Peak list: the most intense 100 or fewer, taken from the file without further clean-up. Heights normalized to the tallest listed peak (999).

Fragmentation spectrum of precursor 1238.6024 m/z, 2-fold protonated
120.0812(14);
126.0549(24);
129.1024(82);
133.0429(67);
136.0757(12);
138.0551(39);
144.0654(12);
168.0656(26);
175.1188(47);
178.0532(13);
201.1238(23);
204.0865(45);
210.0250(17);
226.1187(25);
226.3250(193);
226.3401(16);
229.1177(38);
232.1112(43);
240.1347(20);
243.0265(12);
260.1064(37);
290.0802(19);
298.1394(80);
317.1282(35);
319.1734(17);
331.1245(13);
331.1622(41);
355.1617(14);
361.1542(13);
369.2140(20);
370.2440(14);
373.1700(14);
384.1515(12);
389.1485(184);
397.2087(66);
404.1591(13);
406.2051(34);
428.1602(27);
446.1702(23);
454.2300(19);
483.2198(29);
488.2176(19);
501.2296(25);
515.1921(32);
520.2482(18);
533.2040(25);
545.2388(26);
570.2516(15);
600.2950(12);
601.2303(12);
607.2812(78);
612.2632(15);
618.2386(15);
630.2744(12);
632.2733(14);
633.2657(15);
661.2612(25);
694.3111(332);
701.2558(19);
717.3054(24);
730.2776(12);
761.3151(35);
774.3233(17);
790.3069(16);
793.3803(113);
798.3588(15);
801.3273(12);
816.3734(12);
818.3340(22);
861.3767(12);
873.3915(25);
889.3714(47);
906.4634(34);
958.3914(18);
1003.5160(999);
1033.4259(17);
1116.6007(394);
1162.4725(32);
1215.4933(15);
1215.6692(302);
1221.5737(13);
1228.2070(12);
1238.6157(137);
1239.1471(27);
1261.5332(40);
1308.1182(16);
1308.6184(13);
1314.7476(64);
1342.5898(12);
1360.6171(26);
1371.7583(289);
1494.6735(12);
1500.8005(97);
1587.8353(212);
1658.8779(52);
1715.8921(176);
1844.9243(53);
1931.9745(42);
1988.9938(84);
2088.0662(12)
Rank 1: VEC[Carbamidomethyl]VGSEGASEGVVLPLVSSNSGSR
Confidence: high, 99%
Cleavages seen: 22 of 24; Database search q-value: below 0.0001; From protein: Intercellular adhesion molecule 5 (Icam5, D4A435); Location: 605-629; Observed mass: 2475.190 Da
Interpreted peaks: 133.0429 [imm. C(cam)], 175.1188 [y1+], 201.1238 [a2+], 229.1177 [b2+], 232.1112 [internal C[Carbamidomethyl]V-CO], 260.1064 [internal C[Carbamidomethyl]V], 290.0802 [internal EC[Carbamidomethyl]], 317.1282 [internal C[Carbamidomethyl]VG], 319.1734 [y3+], 331.1245 [internal GSEG], 361.1542 [a3+], 373.1700 [internal VGSE], 389.1485 [b3+], 404.1591 [internal C[Carbamidomethyl]VGS], 406.2051 [y4+], 446.1702 [internal EC[Carbamidomethyl]VG], 488.2176 [b4+], 520.2482 [y5+], 545.2388 [b5+], 607.2812 [y6+], 632.2733 [b6+], 694.3111 [y7+], 761.3151 [b7+], 793.3803 [y8+], 818.3340 [b8+], 861.3767 [a9+], 889.3714 [b9+], 906.4634 [y9+], 958.3914 [b10-H2O+], 1003.5160 [y10+], 1116.6007 [y11+], 1162.4725 [b12+], 1215.6692 [y12+], 1261.5332 [b13+], 1314.7476 [y13+], 1342.5898 [b14-H2O+], 1360.6171 [b14+], 1371.7583 [y14+], 1500.8005 [y15+], 1587.8353 [y16+], 1658.8779 [y17+], 1715.8921 [y18+], 1844.9243 [y19+], 1931.9745 [y20+], 1988.9938 [y21+], 2088.0662 [y22+]

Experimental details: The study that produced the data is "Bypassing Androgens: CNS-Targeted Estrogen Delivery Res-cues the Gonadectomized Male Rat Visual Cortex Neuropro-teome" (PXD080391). Sample organism: Rattus norvegicus. Conditions of this sample: strain: Brown Norway; material: visual cortex; treatment: orchiectomy. Digestion of the proteins employed trypsin. Instrument for these spectra: Orbitrap Exploris 480.